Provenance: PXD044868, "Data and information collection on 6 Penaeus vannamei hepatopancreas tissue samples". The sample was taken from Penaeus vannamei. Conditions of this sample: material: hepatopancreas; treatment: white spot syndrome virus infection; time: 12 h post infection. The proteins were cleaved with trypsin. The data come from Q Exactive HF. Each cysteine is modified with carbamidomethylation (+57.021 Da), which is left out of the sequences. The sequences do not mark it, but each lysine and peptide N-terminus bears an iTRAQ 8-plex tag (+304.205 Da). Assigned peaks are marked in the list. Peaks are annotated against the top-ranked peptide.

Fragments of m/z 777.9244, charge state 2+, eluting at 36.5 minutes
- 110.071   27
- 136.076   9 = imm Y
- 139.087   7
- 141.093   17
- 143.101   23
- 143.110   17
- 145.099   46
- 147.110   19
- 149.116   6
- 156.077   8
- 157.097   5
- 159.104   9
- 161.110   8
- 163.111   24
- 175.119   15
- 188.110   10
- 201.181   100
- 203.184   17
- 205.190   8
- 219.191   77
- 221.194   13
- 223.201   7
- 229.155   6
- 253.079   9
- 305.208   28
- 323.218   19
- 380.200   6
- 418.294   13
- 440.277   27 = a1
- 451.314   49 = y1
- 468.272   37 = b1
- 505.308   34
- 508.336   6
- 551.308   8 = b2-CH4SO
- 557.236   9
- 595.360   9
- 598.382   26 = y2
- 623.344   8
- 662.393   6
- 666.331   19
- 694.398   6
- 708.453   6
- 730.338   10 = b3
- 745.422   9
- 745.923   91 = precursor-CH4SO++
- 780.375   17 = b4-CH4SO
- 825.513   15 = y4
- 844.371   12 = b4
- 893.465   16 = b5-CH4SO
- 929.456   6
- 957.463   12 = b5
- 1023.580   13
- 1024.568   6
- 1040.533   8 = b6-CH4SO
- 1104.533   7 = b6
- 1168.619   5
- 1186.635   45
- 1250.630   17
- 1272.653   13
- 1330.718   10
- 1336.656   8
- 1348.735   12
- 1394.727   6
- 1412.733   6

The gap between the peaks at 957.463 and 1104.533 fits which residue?
The difference is 147.070, which corresponds to phenylalanine (F), residue mass 147.068.

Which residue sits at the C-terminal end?
K, lysine.

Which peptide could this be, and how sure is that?
YM[+15.9949]DNIFK (0.99)

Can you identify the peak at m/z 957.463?
m/z 957.463, ion b5, the first 5 residues (YMDNI), charge 1+.